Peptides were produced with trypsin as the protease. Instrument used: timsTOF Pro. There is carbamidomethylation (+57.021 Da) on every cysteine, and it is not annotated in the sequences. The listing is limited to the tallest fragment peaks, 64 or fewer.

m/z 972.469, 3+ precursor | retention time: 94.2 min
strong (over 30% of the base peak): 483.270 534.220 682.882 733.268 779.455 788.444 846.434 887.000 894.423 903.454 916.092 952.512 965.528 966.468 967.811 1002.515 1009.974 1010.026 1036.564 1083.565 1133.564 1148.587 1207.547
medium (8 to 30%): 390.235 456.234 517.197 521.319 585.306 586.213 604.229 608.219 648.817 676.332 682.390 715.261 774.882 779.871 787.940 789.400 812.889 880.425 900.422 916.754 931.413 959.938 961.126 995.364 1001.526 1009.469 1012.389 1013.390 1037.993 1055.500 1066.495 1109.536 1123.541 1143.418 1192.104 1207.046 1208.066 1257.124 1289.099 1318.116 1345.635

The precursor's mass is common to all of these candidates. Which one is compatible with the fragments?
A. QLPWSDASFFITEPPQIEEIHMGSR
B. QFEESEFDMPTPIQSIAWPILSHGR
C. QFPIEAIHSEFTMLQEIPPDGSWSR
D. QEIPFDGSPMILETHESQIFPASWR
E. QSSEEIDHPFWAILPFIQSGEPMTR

QFEESEFDMPTPIQSIAWPILSHGR, labeled B. Ion types: b and y; matched: 2 for A, 16 for B, 0 for C, 0 for D and 0 for E.

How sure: 99%
Interpreted peaks: y_4 = 456.234, y_6 = 682.390, y_7 = 779.455, y_7++ = 390.235, y_8 = 965.528, y_8++ = 483.270, y_9 = 1036.564, y_12++ = 682.882, y_14++ = 787.940, y_16++ = 887.000, y_17++ = 952.512, y_18++ = 1010.026, y_19++ = 1083.565, b_4 = 534.220, b_8 = 1012.389, b_9 = 1143.418, y_18-NH3++ = 1001.526, b_4-NH3 = 517.197, b_5-NH3 = 604.229, b_6-NH3 = 733.268, b_8-NH3 = 995.364, p-H2O+++ = 966.468, y_14++ 13C = 788.444, b_8 13C = 1013.390